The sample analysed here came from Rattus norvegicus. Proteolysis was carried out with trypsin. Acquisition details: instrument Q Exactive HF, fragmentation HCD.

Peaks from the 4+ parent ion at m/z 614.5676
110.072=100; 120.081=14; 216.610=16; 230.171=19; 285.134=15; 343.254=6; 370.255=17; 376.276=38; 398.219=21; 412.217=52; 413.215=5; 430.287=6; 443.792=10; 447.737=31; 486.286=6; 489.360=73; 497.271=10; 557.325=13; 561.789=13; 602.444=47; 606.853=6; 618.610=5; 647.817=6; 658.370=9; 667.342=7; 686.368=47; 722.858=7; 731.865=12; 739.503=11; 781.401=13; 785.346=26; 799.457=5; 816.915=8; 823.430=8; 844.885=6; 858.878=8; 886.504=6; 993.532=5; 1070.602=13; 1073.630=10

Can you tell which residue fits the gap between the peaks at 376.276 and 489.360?
The gap is 113.084, which matches leucine or isoleucine (L/I), residue mass 113.084.

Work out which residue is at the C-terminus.
It is lysine (K).

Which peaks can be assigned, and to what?
m/z 110.072: H immonium
m/z 120.081: F immonium
m/z 230.171: cleaved tag
m/z 285.134: int. FH
m/z 370.255: y4++
m/z 376.276: y1
m/z 398.219: int. FHI
m/z 412.217: b5++
m/z 443.792: y5++
m/z 447.737: b6++
m/z 486.286: b2
m/z 489.360: y2
m/z 497.271: b7++
m/z 557.325: b3
m/z 561.789: b8++
m/z 602.444: y3
m/z 618.610: b14+++
m/z 647.817: b10++
m/z 658.370: a4
m/z 667.342: y9++
m/z 686.368: b4
m/z 722.858: y10-H2O++
m/z 731.865: y10++
m/z 739.503: y4
m/z 781.401: y11++
m/z 785.346: b12++
m/z 816.915: y12++
m/z 823.430: b5
m/z 858.878: b13++
m/z 993.532: b7

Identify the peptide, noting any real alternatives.
1. [TMT6plex]-QQAEHAVEGDC[Carbamidomethyl]DFHILK[TMT6plex] (confidence 99%)

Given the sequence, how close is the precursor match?
Using the theoretical m/z of 614.5665, one obtains an error of +1.9 ppm.

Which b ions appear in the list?
b2, b3, b4, b5, b6, b7, b8, b10, b12, b13 and b14.